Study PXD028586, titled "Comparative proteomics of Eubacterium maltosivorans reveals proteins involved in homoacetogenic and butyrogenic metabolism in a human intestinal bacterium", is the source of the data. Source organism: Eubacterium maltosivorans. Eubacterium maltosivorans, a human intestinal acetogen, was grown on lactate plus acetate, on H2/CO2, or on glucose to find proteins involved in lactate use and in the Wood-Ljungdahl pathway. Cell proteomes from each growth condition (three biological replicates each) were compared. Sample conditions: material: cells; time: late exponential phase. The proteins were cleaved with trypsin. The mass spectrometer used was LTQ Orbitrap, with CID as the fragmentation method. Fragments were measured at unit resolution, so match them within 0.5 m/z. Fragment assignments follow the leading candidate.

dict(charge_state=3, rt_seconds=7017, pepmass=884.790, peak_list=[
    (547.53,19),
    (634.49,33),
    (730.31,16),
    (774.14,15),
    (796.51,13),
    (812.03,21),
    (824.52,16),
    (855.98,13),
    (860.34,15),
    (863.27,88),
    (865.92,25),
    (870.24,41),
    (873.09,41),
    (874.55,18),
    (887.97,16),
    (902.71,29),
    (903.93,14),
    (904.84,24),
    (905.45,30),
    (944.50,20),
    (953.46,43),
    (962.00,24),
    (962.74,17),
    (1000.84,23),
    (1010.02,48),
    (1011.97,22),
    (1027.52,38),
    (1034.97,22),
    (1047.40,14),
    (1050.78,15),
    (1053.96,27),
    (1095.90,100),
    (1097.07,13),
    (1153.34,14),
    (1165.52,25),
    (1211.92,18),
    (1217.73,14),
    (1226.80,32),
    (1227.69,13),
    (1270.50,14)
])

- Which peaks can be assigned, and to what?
  y5+ at 547.53; y6+ at 634.49; y9+ at 905.45; y11+ at 1165.52; y16++ at 870.24; y18++ at 962.00; y19++ at 1011.97; y20++ at 1047.40; y21++ at 1095.90; y23++ at 1226.80; y24++ at 1270.50; b10+ at 1027.52; b16++ at 874.55; b18++ at 953.46; b19++ at 1010.02; b20++ at 1053.96; b18-H2O++ at 944.50

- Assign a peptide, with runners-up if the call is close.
  * ISDFPAVLAINKAM(ox)MEGTLSSLDGR (confidence 85%)
* ISDFPAVLAINKAMM(ox)EGTLSSLDGR (confidence 15%)

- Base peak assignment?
  m/z 1095.90 is identified as y21++, representing the last 21 residues (PAVLAINKAMMEGTLSSLDGR), charge 2+.

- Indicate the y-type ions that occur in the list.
  y5, y6, y9, y11, y16, y18, y19, y20, y21, y23 and y24.

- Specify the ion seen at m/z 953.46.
  You are looking at b18++ at m/z 953.46, which corresponds to the first 18 residues (ISDFPAVLAINKAMMEGT), charge 2+.